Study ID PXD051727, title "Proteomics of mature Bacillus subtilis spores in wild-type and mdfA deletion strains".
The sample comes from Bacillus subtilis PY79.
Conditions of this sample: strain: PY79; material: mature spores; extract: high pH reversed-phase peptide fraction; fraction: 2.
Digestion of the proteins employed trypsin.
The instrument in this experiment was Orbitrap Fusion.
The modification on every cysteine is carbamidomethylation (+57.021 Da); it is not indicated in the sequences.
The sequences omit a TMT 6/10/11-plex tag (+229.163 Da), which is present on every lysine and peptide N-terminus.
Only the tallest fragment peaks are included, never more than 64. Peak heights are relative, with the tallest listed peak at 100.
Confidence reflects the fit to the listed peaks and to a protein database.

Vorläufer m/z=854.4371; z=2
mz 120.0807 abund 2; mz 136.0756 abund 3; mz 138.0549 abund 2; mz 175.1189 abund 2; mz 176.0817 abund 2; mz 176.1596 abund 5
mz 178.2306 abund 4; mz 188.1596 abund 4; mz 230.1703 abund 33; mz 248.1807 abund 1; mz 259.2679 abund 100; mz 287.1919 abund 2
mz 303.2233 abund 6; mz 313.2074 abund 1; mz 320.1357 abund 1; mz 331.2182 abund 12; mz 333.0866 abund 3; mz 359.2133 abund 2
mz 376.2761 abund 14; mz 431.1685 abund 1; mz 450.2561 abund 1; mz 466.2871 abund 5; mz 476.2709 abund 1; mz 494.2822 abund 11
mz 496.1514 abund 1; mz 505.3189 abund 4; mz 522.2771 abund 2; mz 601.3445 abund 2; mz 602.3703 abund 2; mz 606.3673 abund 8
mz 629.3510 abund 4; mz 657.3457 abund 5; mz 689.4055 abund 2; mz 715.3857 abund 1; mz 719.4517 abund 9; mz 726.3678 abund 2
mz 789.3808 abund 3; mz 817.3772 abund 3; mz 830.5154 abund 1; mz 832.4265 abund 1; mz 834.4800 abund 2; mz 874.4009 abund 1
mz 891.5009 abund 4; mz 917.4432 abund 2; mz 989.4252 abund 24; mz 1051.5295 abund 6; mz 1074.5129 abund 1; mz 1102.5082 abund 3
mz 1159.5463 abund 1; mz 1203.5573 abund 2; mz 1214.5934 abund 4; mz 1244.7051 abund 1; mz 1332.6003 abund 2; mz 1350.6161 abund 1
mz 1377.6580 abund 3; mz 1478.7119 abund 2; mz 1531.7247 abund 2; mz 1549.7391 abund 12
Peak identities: y1 +K 376.2761, y2 +E 505.3189, y3 +T 606.3673, y4 +I 719.4517, y5 +D 834.4800, y6 +G 891.5009, y7 +C 1051.5295, y8 +Y 1214.5934, y9 +Y 1377.6580, b1 +T 331.2182, b2 +Y 494.2822, b3 +Y 657.3457, b4 +C 817.3772, b5 +G 874.4009, b6 +D 989.4252, b7 +I 1102.5082, b8 +T 1203.5573, b9 +E 1332.6003, b2-H2O 476.2709, a1 303.2233, a2 466.2871, a3 629.3510, a4 789.3808, a7 1074.5129, int CGD 333.0866, int YCGD 496.1514, immonium Y 136.0756, tag ion 230.1703
Call: TYYCGDITEK, 99%
Mods: only the fixed ones; Calculated mass: 1706.8591 Da; Precursor mass error: +0.3 ppm; Cleavages seen: 9 of 9; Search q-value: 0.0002; From protein: Aspartate--tRNA(Asp/Asn) ligase (aspS, O32038); Position in protein: 5-14; Protein's organism: Bacillus subtilis; Precursor neutral mass: 1706.860 Da